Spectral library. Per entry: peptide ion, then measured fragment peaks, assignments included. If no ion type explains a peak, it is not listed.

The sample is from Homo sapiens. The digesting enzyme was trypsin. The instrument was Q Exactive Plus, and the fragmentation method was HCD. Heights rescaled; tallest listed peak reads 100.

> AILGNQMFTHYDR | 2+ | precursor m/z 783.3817
- 120.081(18) [imm F]
- 136.076(17) [imm Y]
- 157.134(100) [a2]
- 171.113(11) [internal LG]
- 175.119(66) [y1]
- 185.129(86) [b2]
- 243.110(12) [internal NQ]
- 273.118(9) [y2-NH3]
- 285.157(14) [internal LGN]
- 290.146(13) [y2]
- 300.131(13) [internal GNQ]
- 453.210(27) [y3]
- 540.734(10) [y8-NH3++]
- 590.269(32) [y4]
- 634.778(16) [y10++]
- 682.808(10) [y11-NH3++]
- 691.318(62) [y5]
- 838.386(57) [y6]
- 969.426(47) [y7]
- 1080.462(10) [y8-NH3]
- 1097.487(21) [y8]
- 1211.529(17) [y9]
- 1251.526(11) [y10-NH3]
- 1268.550(58) [y10]
- 1381.637(28) [y11]
Estimated confidence: 0.99